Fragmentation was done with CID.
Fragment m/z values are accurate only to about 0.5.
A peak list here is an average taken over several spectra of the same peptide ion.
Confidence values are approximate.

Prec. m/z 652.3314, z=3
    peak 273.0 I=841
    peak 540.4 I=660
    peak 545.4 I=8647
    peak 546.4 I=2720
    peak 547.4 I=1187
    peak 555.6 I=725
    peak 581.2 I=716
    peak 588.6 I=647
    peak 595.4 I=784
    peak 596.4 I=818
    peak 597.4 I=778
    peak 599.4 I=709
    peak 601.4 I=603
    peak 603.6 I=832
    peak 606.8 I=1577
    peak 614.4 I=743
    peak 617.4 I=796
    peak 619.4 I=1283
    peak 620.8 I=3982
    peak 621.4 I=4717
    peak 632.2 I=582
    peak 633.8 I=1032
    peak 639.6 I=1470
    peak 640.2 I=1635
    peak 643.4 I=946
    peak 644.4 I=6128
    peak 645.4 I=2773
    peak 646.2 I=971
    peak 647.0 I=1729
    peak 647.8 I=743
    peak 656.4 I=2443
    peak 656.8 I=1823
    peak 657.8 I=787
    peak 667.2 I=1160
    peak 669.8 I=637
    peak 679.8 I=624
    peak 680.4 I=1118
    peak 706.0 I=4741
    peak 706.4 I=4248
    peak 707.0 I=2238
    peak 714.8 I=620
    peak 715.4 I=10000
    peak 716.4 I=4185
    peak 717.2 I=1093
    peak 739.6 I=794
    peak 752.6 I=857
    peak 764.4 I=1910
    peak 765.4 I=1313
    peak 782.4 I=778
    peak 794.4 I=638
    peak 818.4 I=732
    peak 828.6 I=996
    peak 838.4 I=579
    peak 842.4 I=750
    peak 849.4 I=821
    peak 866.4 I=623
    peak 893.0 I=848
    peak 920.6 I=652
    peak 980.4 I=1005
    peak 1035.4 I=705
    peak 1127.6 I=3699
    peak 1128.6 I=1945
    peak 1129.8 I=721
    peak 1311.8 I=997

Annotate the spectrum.
545.4  y5
644.4  y6
715.4  y7
828.6  y8
596.4  y11^2
669.8  y12^2
782.4  y14^2
617.4  b5
764.4  b6
980.4  b8
1127.6  b9
620.8  b10^2
1311.8  b11
656.4  b11^2
706.0  b12^2
599.4  b5-H2O
546.4  y5 isotope
645.4  y6 isotope
716.4  y7 isotope
1128.6  b9 isotope

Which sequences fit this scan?
YLDPQFTDFIAVPDSVK, very high

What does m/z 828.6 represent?
m/z 828.6 corresponds to y8, i.e. the last 8 residues (IAVPDSVK), charge 1+.